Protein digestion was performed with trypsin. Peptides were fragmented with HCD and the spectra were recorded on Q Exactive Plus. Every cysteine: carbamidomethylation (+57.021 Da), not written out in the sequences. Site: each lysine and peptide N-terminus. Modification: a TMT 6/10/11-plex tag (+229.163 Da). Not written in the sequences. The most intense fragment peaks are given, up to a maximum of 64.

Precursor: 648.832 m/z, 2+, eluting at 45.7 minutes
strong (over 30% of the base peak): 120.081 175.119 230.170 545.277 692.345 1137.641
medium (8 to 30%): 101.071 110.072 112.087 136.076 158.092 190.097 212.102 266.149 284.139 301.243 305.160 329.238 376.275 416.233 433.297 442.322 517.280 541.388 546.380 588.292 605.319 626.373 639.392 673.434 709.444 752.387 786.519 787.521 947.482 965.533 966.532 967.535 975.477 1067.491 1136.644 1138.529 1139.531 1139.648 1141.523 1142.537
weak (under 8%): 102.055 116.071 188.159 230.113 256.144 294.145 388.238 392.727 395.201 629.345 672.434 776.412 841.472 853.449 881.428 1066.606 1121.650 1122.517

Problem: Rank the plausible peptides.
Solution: GEEFPWFR
Confidence in the match: confident, 99%

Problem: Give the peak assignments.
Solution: 102.055 imm E, 112.087 imm R-NH3, 120.081 imm F, 158.092 y1-NH3, 175.119 y1, 230.170 whole tag, 305.160 y2-NH3, 388.238 a2, 416.233 b2, 517.280 a3, 545.277 b3, 588.292 y4-NH3, 605.319 y4, 692.345 b4, 752.387 y5, 881.428 y6, 947.482 a6, 975.477 b6

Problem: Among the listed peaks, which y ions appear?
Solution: y1, y4, y5 and y6.